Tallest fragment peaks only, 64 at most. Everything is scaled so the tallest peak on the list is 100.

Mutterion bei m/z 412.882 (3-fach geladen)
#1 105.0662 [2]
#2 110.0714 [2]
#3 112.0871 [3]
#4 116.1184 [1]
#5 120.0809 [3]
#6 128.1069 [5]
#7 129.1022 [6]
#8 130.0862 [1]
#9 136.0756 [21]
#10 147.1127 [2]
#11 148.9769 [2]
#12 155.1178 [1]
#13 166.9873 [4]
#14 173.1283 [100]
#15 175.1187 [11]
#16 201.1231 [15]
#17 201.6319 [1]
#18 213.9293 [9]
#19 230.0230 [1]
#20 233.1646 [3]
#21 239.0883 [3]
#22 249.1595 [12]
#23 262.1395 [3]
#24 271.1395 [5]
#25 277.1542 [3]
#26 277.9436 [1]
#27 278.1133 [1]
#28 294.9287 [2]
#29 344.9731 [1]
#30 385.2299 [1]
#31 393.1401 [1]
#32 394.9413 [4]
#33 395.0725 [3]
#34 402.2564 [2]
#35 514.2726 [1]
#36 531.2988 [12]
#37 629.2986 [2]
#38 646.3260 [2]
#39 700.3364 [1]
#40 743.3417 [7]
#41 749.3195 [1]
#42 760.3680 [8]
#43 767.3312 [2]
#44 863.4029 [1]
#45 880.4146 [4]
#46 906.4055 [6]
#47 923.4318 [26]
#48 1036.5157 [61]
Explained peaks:
175.1187 y1 +R
402.2564 y3 +AR
201.6319 y3++
531.2988 y4 +E
646.3260 y5 +D
760.3680 y6 +N
923.4318 y7 +Y
1036.5157 y8 +I
201.1231 b2 +SI
385.2299 y3-NH3
514.2726 y4-NH3
629.2986 y5-NH3
743.3417 y6-NH3
173.1283 a2
249.1595 int. IY-CO
277.1542 int. IY
278.1133 int. YN
393.1401 int. YND
112.0871 R-NH3 immonium
136.0756 Y immonium
Proposed sequence: SIIYNDEARR
ID confidence: confident, 99%
Modifications: none
Theoretical neutral mass: 1235.6258 Da
Backbone bonds with an ion: 7 of 9
Source protein: Chaperonin GroEL 1 (groEL1, Q05972)
Observed mass: 1235.624 Da
Residues the ladder does not order: S1-I2, A8-R9

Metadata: Taxon: Synechocystis sp. PCC 6803. The sample: strain: PCC 6803 wild type; material: cells; genotype: wild type carrying rhamnose-inducible FLAG-tagged protein plasmid; medium: CD medium, high-density cultivation; time: 24 h after rhamnose induction; extract: anti-FLAG co-immunoprecipitation eluate. The proteins were cleaved with trypsin. The mass spectrometer was Q Exactive HF. Charge deconvolution was applied to those fragments whose charge was readable.